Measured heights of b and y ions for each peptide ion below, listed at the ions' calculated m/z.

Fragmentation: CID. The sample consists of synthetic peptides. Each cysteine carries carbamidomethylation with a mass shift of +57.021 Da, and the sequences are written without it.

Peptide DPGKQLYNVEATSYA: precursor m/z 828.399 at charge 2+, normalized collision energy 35
253.1183	30	y2
340.1503	50	y3
398.2034	30	b4
401.7083	10	b7(2+)
441.1980	60	y4
508.2640	30	b9(2+)
512.2351	60	y5
526.2620	30	b5
572.7853	20	b10(2+)
608.3038	70	b11(2+)
639.3461	170	b6
641.2777	140	y6
658.8277	110	b12(2+)
693.8486	360	y12(2+)
702.3437	190	b13(2+)
722.3594	80	y13(2+)
740.3461	170	y7
770.8857	270	y14(2+)
783.8754	999	b14(2+)
802.4094	300	b7
854.3890	60	y8
916.4523	90	b8
1015.5208	300	b9
1017.4524	180	y9
1130.5364	40	y10
1144.5634	170	b10
1215.6005	130	b11
1258.5950	20	y11
1316.6481	150	b12
1386.6899	30	y12
1403.6802	70	b13

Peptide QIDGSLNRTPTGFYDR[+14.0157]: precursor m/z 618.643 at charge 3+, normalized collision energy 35
189.1346	80	y1
234.1161	10	y3(2+)
242.1499	110	b2
304.1616	20	y2
336.1610	20	y5(2+)
357.1768	20	b3
386.6848	10	y6(2+)
414.1983	50	b4
435.2112	739	y7(2+)
442.7329	30	b8(2+)
467.2249	300	y3
485.7351	320	y8(2+)
493.2567	290	b9(2+)
501.2303	50	b5
541.7831	40	b10(2+)
563.7856	350	y9(2+)
592.3069	629	b11(2+)
614.3144	480	b6
620.8177	30	b12(2+)
671.3148	380	y5
677.3491	689	y11(2+)
694.3519	30	b13(2+)
720.8651	150	y12(2+)
728.3574	50	b7
749.3759	629	y13(2+)
772.3624	170	y6
775.8835	10	b14(2+)
806.8893	999	y14(2+)
833.3970	130	b15(2+)
863.4314	100	y15(2+)
869.4152	879	y7
970.4629	120	y8
985.5061	40	b9

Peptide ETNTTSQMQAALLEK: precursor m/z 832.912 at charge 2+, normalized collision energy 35
276.1554	222	y2
345.1405	111	b3
386.7318	111	y7(2+)
389.2395	666	y3
446.1881	111	b4
502.3235	555	y4
547.2358	55	b5
559.7974	111	y10(2+)
573.3607	611	y5
610.3212	111	y11(2+)
634.2679	111	b6
644.3978	666	y6
660.8450	278	y12(2+)
717.8665	444	y13(2+)
762.3264	278	b7
768.3903	333	y14(2+)
772.4564	555	y7
893.3669	166	b8
903.4968	666	y8
1021.4255	333	b9
1031.5554	444	y9
1092.4626	333	b10
1118.5874	999	y10
1163.4998	389	b11
1219.6351	500	y11
1276.5837	833	b12
1320.6827	111	y12
1389.6678	555	b13
1518.7104	222	b14

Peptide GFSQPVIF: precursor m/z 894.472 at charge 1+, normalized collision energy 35
279.1703	10	y2
292.1292	20	b3
420.1878	40	b4
475.2915	330	y4
517.2405	10	b5
603.3501	40	y5
616.3090	200	b6
729.3930	999	b7

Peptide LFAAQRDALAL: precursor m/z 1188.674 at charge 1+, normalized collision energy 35
403.2340	10	b4
531.2925	20	b5
658.3882	50	y6
687.3937	120	b6
786.4468	30	y7
802.4206	659	b7
857.4839	70	y8
873.4577	70	b8
928.5211	70	y9
986.5418	140	b9
1057.5789	440	b10
1075.5895	999	y10

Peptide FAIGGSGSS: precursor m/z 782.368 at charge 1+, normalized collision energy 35
332.1969	11	b3
337.1354	22	y4
389.2183	33	b4
394.1569	110	y5
446.2398	77	b5
451.1783	560	y6
533.2719	187	b6
564.2624	999	y7
590.2933	230	b7
635.2995	66	y8
677.3253	450	b8

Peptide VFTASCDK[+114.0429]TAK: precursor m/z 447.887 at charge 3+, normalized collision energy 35
147.1128	10	y1
218.1499	10	y2
247.1441	170	b2
281.1714	30	y4(2+)
319.1976	40	y3
338.6848	10	y5(2+)
348.1918	20	b3
418.7002	10	y6(2+)
462.2162	90	y7(2+)
497.7347	80	y8(2+)
548.2586	999	y9(2+)
561.3355	30	y4
621.7928	170	y10(2+)
676.3624	20	y5
923.4251	10	y7

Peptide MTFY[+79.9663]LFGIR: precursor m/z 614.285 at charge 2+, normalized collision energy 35
175.1190	10	y1
233.0954	40	b2
288.2030	30	y2
345.2245	130	y3
492.2929	140	y4
498.2411	360	y7(2+)
548.7650	110	y8(2+)
605.3770	999	y5
623.1935	20	b4
736.2776	60	b5
848.4066	140	y6
883.3460	70	b6
940.3674	20	b7
995.4750	290	y7
1053.4515	90	b8
1096.5227	60	y8